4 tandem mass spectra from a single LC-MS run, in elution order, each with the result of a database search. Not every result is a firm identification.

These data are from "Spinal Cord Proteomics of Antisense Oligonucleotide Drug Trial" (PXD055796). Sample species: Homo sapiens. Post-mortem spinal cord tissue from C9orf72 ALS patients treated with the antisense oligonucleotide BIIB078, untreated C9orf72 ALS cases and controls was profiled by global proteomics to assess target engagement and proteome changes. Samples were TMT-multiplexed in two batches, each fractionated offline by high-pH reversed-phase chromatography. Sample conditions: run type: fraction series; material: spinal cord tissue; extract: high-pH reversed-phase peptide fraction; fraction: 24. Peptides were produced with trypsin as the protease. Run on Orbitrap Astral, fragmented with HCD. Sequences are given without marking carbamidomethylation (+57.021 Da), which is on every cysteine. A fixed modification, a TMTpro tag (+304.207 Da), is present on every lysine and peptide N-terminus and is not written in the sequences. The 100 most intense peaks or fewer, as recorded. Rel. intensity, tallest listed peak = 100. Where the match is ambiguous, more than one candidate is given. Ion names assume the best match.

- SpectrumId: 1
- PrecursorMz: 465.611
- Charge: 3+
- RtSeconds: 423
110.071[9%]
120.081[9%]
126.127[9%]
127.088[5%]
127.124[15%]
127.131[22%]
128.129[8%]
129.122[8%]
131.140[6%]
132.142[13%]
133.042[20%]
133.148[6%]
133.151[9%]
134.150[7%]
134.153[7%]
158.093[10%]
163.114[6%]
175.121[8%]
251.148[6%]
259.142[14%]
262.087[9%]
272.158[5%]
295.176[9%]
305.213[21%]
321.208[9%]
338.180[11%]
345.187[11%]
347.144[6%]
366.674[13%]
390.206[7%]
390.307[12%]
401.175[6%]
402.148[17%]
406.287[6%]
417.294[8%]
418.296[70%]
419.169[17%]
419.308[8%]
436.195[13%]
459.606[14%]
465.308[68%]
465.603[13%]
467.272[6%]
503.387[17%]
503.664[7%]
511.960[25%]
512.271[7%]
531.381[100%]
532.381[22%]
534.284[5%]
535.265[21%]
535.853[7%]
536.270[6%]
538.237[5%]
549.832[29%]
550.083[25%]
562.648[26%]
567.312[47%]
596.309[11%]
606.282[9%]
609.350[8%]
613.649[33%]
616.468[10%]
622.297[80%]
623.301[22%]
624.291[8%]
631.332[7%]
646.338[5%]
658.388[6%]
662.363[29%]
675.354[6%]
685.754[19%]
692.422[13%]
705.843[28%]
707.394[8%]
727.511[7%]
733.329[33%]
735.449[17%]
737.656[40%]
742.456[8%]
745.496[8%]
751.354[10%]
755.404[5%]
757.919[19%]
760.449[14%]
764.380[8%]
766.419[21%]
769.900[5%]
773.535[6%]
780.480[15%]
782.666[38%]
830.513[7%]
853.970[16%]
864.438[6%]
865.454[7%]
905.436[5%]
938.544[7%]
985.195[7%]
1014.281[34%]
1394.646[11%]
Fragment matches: 175.121 is y_1 | 436.195 is y_3 | 535.265 is y_4 | 622.297 is y_5 | 418.296 is b_1 | 531.381 is b_2 | 158.093 is y_1-NH3 | 259.142 is y_2-NH3 | 419.169 is y_3-NH3 | 733.329 is y_6-NH3 | 366.674 is y_6-H2O++ | 390.307 is a_1 | 503.387 is a_2 | 616.468 is a_3 | 459.606 is precursor-NH3+++ | 133.042 is imm(C(cam)) | 305.213 is cleaved tag | 126.127 is reporter ion | 127.124 is reporter ion | 127.131 is reporter ion | 128.129 is reporter ion | 131.140 is reporter ion | 132.142 is reporter ion | 133.148 is reporter ion | 133.151 is reporter ion | 134.150 is reporter ion | 134.153 is reporter ion | 532.381 is b_2 13C | 536.270 is y_4 13C | 623.301 is y_5 13C
Proposed peptide: LILQSVCTR as its M+1 isotope
Confidence: near certain
Alternatives: nothing close

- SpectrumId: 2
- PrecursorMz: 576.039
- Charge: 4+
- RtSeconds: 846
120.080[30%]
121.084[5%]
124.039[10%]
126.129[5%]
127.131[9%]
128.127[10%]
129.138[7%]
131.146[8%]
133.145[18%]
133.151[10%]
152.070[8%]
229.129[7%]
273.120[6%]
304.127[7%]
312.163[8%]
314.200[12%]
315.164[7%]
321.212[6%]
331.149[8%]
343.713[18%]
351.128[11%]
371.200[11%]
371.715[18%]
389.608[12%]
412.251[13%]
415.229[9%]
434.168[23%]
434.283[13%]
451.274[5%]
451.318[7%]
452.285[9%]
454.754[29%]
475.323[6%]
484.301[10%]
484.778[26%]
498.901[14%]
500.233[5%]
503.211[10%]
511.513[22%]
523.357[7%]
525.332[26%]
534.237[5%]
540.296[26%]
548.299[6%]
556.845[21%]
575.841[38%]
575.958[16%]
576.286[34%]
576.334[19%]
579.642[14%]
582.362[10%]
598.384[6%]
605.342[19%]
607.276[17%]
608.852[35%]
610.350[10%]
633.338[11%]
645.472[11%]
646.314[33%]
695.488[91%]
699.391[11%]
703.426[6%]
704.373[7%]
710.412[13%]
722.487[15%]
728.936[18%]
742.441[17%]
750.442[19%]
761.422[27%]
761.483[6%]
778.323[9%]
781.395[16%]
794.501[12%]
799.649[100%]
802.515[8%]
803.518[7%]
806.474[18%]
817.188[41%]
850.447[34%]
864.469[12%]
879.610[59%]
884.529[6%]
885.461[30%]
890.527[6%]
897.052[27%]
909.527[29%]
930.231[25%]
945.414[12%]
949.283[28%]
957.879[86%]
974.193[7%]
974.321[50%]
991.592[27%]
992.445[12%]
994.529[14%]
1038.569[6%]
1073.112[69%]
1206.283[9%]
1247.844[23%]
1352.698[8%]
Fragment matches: no ion series assigned
Proposed peptide: no confident match

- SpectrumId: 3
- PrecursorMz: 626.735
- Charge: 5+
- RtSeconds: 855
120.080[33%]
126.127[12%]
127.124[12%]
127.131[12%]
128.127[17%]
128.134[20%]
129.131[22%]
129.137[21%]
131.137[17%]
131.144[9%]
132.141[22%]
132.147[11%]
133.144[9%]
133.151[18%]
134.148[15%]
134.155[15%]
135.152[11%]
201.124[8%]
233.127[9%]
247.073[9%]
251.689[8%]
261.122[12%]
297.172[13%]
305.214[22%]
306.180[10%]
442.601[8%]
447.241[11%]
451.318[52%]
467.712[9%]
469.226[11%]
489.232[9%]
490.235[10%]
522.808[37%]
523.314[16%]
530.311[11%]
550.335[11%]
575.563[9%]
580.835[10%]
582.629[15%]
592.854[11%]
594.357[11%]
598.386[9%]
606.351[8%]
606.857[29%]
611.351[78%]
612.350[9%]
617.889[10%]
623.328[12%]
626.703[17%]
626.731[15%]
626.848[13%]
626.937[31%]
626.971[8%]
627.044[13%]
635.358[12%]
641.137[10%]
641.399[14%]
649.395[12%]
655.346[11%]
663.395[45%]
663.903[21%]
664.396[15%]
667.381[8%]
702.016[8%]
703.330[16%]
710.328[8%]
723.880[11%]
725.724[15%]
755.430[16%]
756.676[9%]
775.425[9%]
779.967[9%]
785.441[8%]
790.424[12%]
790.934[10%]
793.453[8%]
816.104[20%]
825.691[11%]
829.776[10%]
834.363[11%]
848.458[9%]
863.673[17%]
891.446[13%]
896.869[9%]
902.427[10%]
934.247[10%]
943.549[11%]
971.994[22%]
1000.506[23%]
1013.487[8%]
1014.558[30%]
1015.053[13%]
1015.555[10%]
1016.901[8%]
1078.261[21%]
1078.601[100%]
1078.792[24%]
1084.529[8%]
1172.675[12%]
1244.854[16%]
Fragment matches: 451.318 is y_1 | 611.351 is y_2 | 306.180 is y_2++ | 902.427 is y_12++ | 522.808 is b_3++ | 606.857 is b_5++ | 663.395 is b_6++ | 793.453 is b_8++ | 1014.558 is b_12++ | 1084.529 is y_6-NH3 | 489.232 is PYLD internal | 703.330 is PYLDVD internal | 120.080 is imm(F) | 305.214 is cleaved tag | 126.127 is reporter ion | 127.124 is reporter ion | 127.131 is reporter ion | 128.127 is reporter ion | 128.134 is reporter ion | 129.131 is reporter ion | 129.137 is reporter ion | 131.137 is reporter ion | 131.144 is reporter ion | 132.141 is reporter ion | 132.147 is reporter ion | 133.144 is reporter ion | 133.151 is reporter ion | 134.148 is reporter ion | 134.155 is reporter ion | 135.152 is reporter ion | 523.314 is b_3++ 13C | 612.350 is y_2 13C | 1015.053 is b_12++ 13C | 1015.555 is b_12++ 13C2
Proposed peptide: CFKPALPYLDVDMMDICK as its M+1 isotope
Confidence: very likely
Alternatives: nothing close

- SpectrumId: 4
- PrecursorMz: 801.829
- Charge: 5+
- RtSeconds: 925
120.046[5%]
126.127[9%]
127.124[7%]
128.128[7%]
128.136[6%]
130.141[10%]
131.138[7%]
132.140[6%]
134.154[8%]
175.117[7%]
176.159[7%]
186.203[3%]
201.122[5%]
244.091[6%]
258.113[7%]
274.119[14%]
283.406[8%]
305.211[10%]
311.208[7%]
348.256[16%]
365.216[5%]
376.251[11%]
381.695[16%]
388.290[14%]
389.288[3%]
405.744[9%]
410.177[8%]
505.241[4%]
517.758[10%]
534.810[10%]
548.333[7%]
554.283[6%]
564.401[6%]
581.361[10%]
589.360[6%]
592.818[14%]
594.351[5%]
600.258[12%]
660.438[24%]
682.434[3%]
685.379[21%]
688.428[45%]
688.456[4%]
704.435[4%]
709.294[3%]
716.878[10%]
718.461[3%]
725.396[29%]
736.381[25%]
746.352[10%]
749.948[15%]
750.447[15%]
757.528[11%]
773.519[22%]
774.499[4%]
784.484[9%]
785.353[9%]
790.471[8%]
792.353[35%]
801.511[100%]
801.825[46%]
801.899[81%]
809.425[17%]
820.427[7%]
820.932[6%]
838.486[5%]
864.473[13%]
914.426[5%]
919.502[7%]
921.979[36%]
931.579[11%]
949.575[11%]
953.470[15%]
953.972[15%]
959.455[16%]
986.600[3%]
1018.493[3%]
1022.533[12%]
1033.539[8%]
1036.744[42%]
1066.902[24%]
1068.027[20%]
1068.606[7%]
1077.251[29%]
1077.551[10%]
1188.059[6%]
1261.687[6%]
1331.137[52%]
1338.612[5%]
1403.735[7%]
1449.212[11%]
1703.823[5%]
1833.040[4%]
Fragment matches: 175.117 is y_1 | 682.434 is y_6 | 685.379 is y_13++ | 809.425 is y_15++ | 953.470 is y_18++ | 376.251 is b_1 | 594.351 is b_3 | 725.396 is b_4 | 838.486 is b_5 | 749.948 is b_8++ | 1188.059 is y_22-NH3++ | 348.256 is a_1 | 305.211 is cleaved tag | 126.127 is reporter ion | 127.124 is reporter ion | 128.128 is reporter ion | 128.136 is reporter ion | 130.141 is reporter ion | 131.138 is reporter ion | 132.140 is reporter ion | 134.154 is reporter ion | 750.447 is b_8++ 13C | 953.972 is y_18++ 13C
Proposed peptide: AFAMIIDKLEEDINSSM[+15.9949]TNSTAASRPPVTLR as its M+2 isotope
Confidence: very likely
Alternatives: nothing close